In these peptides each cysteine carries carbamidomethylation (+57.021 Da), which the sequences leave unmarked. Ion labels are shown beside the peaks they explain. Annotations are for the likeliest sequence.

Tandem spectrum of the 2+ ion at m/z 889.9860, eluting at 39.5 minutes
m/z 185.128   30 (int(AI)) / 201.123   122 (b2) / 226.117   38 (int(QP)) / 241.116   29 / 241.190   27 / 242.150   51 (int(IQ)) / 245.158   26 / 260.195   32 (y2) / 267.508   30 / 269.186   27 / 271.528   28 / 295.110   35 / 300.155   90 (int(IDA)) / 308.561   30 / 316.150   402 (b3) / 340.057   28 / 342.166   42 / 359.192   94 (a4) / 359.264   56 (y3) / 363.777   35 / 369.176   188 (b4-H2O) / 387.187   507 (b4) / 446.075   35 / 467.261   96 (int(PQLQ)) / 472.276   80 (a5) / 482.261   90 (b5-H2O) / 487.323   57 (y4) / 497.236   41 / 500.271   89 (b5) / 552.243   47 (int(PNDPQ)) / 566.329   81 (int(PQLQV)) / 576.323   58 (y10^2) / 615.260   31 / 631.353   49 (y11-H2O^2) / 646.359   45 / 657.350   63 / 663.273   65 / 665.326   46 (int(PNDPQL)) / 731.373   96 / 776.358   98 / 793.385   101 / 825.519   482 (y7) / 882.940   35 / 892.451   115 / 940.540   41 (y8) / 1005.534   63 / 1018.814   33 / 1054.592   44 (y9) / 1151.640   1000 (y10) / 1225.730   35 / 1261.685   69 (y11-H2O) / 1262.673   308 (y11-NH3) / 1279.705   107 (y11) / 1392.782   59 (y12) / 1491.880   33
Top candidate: SIDAIQPNDPQLQVIK
Certainty: 99%
PTMs: none
Elemental formula: C78H131N21O26
Theoretical neutral mass: 1777.9574 Da
Precursor error: +0.0 ppm
Share of listed intensity explained: 78%
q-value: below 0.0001
Source protein: Amidohydrolase-related domain-containing protein (CTHT_0019320, G0S318)
Neutral mass: 1777.957 Da

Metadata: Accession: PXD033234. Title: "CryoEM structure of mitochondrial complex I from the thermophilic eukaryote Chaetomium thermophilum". This sample is of Thermochaetoides thermophila origin. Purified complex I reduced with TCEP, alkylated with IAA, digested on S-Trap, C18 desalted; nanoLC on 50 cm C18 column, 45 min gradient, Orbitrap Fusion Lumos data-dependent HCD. Sample details: material: purified mitochondrial complex I. The protease used was trypsin. Setup: Orbitrap Fusion Lumos, HCD.